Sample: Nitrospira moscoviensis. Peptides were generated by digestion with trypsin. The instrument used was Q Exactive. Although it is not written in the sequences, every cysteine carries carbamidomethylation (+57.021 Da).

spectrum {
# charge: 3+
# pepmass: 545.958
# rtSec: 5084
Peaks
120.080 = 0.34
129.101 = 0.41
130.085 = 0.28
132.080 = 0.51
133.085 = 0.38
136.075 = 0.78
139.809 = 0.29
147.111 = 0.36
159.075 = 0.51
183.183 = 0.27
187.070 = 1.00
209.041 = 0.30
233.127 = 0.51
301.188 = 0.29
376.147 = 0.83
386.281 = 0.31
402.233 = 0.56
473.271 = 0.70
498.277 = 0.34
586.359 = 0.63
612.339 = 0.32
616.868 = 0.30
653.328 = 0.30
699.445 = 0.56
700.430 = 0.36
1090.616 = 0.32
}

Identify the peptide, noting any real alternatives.
#1 GEVPYDYLIIATGPK - 0.99

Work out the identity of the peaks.
y1-H2O+ (129.101), y1-NH3+ (130.085), imm Y (136.075), y1+ (147.111), a2+ (159.075), b2+ (187.070), y3+ (301.188), int. PYD (376.147), y4+ (402.233), y5+ (473.271), y6+ (586.359), y7+ (699.445), y10+ (1090.616)

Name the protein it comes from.
Sulfide-quinone reductase (sqr, A0A0K2GHC5), residues 93 to 107.

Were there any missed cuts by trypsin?
Count: 0.

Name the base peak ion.
mz=187.070; ion=b2+; description=the first 2 residues (GE), charge 1+